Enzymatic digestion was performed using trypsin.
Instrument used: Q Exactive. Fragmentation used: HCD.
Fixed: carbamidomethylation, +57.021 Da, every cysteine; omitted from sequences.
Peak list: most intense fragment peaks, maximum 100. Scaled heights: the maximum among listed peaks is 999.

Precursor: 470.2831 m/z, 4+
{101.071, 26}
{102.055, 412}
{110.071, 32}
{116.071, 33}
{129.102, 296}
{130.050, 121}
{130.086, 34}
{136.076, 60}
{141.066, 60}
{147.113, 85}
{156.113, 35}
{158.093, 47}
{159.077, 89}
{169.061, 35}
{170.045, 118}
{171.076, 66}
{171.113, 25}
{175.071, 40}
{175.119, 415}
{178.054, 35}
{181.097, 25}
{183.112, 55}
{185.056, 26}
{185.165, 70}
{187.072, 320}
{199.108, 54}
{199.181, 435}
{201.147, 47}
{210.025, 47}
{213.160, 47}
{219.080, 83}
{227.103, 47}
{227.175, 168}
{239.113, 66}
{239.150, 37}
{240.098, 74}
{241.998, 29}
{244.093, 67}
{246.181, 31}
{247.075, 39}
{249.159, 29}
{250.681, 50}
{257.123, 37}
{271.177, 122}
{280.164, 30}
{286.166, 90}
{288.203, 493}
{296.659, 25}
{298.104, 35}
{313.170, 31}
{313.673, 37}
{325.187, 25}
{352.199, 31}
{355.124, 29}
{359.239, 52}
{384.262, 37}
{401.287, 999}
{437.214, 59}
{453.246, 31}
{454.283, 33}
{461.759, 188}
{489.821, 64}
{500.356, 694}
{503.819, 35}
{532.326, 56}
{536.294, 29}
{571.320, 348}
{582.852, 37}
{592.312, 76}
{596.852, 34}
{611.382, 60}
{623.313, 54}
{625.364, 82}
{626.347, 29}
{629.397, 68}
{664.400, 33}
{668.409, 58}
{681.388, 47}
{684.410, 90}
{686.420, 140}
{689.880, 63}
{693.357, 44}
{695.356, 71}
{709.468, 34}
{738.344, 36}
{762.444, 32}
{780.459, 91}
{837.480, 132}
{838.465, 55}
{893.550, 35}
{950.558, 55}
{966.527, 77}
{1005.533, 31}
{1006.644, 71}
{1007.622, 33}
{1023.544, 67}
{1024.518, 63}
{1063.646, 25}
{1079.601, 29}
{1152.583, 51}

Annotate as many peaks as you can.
{"y1 +R": 175.12, "y2 +I": 288.20, "y3 +L": 401.29, "y3^2": 201.15, "y4 +V": 500.36, "y4^2": 250.68, "y5 +E": 629.40, "y6 +G": 686.42, "b2 +IL": 227.18, "b6": 709.47, "b8^2 +PT": 454.28, "b9^2 +V": 503.82, "b10 +G": 1063.65, "b10^2": 532.33, "b11^2 +E": 596.85, "b12^2 +G": 625.36, "b13^2 +E": 689.88, "y1-17": 158.09, "y2-17": 271.18, "y3-17": 384.26, "y5-18": 611.38, "y6-18": 668.41, "a2": 199.18, "internal GE-28": 159.08, "internal GE-18": 169.06, "internal PT-28": 171.11, "internal PT-18": 181.10, "internal VL-28": 185.17, "internal GE": 187.07, "internal PT": 199.11, "internal VL": 213.16, "internal PE": 227.10, "internal GEG": 244.09, "imm. E": 102.06}

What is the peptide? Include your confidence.
ILKKPEPTVGEGEVLIR, secure, 99%